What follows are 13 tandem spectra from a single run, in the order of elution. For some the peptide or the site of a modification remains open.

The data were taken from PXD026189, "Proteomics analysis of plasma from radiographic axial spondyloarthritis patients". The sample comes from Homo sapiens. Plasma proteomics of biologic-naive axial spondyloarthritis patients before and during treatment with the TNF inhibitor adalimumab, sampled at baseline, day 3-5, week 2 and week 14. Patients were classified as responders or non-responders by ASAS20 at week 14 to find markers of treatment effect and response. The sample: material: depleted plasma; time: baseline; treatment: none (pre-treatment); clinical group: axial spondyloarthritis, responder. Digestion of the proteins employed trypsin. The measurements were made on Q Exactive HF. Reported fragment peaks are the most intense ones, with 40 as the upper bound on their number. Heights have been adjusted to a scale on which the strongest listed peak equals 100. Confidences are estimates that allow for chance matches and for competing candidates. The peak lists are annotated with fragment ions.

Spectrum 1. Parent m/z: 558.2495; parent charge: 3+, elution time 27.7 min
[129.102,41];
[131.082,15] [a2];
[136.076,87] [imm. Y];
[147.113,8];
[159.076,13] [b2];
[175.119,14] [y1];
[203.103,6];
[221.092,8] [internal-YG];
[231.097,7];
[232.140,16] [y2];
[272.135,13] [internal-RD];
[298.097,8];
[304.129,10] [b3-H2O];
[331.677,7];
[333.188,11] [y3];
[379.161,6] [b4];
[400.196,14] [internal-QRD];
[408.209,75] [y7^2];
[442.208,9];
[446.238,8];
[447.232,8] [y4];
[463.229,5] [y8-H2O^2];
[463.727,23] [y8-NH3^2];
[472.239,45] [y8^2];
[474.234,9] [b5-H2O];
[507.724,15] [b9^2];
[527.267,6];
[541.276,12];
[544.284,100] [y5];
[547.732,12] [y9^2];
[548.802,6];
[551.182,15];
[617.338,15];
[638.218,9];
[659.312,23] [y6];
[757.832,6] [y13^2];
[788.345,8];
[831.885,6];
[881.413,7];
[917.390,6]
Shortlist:
#1 GTYGLSC[Trioxidation]QRDPNTGR | 90%

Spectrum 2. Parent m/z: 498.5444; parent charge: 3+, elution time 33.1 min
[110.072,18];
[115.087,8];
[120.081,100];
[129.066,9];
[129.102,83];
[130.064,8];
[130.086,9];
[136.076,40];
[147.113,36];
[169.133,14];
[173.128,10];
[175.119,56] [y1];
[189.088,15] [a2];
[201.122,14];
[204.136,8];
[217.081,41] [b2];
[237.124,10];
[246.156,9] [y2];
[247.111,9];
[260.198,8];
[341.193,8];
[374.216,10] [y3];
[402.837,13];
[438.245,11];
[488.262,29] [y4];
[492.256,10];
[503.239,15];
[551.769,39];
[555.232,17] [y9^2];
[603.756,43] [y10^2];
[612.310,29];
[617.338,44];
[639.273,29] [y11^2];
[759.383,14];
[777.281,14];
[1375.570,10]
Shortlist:
#1 TDAPDLPEENQAR and a calcium ion in place of two protons (+37.947 Da), position not fixed by the fragments | 90%

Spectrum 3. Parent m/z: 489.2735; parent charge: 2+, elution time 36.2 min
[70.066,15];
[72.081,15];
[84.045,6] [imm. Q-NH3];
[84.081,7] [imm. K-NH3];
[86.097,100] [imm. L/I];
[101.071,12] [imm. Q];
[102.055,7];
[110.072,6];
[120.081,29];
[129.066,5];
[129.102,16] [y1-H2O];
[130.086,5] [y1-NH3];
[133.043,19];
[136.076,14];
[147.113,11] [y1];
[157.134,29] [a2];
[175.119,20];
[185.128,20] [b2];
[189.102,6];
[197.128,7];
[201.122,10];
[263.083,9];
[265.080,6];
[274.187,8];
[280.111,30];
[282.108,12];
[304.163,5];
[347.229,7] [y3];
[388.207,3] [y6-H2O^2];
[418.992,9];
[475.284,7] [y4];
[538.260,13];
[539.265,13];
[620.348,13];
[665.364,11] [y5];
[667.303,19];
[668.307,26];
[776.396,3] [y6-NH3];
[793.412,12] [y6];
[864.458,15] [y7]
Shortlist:
#1 IAQW[Trp->Kynurenin]QSLK | 90%

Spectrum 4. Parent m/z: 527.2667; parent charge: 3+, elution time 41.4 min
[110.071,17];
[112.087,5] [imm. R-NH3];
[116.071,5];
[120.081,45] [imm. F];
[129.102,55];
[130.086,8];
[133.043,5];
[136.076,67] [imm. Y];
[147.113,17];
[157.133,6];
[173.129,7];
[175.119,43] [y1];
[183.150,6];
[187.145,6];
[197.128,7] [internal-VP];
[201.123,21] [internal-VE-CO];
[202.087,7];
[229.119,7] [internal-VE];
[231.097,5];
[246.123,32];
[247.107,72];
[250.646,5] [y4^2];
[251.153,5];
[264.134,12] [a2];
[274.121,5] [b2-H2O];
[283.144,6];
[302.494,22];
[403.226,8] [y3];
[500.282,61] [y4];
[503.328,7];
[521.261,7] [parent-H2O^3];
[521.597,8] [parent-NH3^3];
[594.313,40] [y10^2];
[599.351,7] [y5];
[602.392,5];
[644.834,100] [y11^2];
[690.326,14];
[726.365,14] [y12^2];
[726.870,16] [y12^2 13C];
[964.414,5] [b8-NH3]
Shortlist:
#1 QYTD[Dehydrated]STFRVPVER | 40%
#2 QYTDST[Dehydrated]FRVPVER | 25%
#3 QYTDS[Dehydrated]TFRVPVER | 20%
Same sequence; the site is what is uncertain.

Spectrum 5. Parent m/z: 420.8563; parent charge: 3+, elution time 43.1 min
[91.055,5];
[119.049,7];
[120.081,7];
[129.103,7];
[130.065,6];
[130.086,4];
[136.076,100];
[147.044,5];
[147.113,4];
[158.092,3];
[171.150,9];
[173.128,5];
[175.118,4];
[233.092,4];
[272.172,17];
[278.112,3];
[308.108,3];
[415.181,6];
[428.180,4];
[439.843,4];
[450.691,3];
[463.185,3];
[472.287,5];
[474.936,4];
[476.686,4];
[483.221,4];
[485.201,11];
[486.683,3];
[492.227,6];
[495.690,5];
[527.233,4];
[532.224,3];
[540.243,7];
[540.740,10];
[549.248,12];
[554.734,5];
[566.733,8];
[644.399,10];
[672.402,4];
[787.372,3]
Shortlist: none found

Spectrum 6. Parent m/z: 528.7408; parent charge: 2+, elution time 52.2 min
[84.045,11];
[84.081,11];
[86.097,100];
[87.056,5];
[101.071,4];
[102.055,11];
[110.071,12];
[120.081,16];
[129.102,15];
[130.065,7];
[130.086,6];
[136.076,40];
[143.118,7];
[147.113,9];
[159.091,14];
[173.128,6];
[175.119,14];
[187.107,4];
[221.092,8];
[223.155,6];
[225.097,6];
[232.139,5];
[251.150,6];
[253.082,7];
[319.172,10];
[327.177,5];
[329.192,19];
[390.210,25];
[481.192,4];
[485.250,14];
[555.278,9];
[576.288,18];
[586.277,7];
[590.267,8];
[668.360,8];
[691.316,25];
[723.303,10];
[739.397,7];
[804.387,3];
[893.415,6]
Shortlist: no peptide assigned

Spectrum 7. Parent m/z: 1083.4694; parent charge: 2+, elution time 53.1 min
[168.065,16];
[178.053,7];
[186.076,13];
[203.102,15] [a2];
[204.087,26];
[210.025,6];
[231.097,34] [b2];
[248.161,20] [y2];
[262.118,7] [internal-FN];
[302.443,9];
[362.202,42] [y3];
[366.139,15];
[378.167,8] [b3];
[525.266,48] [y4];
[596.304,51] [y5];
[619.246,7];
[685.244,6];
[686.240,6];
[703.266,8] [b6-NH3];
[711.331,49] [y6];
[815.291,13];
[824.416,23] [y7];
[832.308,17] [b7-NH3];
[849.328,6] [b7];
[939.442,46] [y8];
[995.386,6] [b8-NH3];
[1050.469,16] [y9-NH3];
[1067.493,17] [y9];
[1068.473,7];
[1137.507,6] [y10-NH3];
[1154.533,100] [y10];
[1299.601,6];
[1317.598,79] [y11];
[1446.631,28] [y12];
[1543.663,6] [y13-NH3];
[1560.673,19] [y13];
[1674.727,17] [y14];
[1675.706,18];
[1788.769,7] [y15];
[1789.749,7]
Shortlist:
#1 TQ[Deamidated]FNNNEYSQDLDAYNTK | 98%

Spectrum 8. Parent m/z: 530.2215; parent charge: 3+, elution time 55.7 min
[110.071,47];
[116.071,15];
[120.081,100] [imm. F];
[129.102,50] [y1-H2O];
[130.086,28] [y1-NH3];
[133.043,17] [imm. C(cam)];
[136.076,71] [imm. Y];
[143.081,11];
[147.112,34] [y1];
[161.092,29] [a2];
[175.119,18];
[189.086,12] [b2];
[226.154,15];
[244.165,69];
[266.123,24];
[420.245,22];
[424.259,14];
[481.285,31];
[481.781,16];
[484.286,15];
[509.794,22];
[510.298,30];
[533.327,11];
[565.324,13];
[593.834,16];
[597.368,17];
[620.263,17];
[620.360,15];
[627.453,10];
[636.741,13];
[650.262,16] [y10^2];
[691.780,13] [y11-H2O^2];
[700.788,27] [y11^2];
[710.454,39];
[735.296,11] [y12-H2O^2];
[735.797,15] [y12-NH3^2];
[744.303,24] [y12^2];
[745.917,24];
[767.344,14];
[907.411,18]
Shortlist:
#1 TSTSEEVC[Carbamidomethyl]SFYLK with a calcium ion in place of two protons (+37.947 Da); the site is not settled | 40%

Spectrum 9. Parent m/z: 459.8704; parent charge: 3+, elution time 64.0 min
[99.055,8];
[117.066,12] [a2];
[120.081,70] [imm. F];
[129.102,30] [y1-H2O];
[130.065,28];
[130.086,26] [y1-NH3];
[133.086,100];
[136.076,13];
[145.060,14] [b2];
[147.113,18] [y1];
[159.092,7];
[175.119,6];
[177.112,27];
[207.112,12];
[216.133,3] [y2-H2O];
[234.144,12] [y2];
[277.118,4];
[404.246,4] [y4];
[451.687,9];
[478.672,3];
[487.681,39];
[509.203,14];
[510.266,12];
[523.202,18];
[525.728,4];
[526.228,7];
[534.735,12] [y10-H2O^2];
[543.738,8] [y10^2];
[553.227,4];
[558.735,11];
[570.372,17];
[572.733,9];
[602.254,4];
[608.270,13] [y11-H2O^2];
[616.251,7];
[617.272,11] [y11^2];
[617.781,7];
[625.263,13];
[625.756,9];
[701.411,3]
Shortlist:
#1 GSFEFPVGDAVSK + a calcium ion in place of two protons (+37.947 Da) (site open) | 40%

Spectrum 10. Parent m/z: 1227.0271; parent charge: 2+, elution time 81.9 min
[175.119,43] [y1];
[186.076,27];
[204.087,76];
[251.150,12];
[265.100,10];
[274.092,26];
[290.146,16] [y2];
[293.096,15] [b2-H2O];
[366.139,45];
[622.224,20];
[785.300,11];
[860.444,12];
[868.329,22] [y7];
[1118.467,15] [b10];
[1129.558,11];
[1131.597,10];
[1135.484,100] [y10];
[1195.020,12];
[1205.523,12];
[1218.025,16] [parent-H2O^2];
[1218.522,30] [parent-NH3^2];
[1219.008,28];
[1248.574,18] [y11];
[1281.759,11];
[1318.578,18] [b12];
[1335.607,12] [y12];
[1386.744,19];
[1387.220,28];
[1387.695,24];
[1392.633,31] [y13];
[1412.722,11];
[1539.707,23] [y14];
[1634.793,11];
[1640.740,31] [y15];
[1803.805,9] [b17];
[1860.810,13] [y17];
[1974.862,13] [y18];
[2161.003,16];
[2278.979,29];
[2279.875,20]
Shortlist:
#1 M[Oxidation]YS[Dehydrated]VNGYTFGSLPGLSMC[Carbamidomethyl]AEDR | 60%

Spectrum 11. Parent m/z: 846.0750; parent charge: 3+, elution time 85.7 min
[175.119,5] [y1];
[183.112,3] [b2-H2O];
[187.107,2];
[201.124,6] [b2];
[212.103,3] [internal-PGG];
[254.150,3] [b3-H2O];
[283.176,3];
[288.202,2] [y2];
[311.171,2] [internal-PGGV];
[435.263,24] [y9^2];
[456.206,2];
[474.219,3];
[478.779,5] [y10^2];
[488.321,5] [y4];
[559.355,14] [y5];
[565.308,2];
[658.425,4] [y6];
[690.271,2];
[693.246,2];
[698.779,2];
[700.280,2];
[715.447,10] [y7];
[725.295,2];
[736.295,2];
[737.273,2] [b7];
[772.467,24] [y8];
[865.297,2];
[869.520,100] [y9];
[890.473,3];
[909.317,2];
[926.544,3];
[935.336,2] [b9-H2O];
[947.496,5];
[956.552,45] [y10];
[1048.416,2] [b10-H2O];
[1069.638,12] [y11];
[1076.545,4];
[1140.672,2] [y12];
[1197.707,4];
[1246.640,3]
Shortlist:
#1 VTASDPLDTLGSEGALSPGGVASLLR and an iron(III) ion in place of three protons (+52.911 Da), position not fixed by the fragments | 90%

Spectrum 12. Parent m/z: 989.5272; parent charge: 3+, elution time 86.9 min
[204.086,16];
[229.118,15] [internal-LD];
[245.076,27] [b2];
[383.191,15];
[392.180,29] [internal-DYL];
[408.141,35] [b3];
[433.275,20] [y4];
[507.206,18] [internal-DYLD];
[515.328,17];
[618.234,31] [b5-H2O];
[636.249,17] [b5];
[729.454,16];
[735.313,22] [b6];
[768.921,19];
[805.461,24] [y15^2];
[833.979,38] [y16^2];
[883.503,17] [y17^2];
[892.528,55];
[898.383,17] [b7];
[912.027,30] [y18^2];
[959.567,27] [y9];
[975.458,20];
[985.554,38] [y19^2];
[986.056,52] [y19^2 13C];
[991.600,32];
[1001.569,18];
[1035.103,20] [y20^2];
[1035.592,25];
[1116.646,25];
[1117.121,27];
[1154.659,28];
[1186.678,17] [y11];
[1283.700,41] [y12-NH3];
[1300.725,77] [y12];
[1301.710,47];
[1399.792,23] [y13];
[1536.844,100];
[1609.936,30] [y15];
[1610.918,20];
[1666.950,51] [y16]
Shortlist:
#1 EDYLDVYVFGVGPLVNQVN[Deamidated]INALASKK | 50%
#2 EDYLDVYVFGVGPLVNQVNIN[Deamidated]ALASKK | 35%
#3 EDYLDVYVFGVGPLVNQ[Deamidated]VNINALASKK | 10%
Same sequence; the site is what is uncertain.

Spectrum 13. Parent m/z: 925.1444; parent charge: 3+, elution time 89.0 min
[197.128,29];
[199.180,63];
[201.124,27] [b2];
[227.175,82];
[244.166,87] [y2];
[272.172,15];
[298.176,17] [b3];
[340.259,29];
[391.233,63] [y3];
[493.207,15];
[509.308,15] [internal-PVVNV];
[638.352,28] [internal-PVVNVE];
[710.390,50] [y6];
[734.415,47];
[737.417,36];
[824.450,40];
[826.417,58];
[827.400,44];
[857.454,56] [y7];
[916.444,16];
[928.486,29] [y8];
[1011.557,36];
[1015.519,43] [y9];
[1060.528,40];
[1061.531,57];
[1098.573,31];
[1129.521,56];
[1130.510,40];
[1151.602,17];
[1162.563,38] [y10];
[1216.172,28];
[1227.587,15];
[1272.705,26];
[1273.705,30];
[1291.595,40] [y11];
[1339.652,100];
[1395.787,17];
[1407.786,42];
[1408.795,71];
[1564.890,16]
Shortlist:
#1 TVPVVNVEVSPFTIEM[Oxidation]SAFGYVFPK | 90%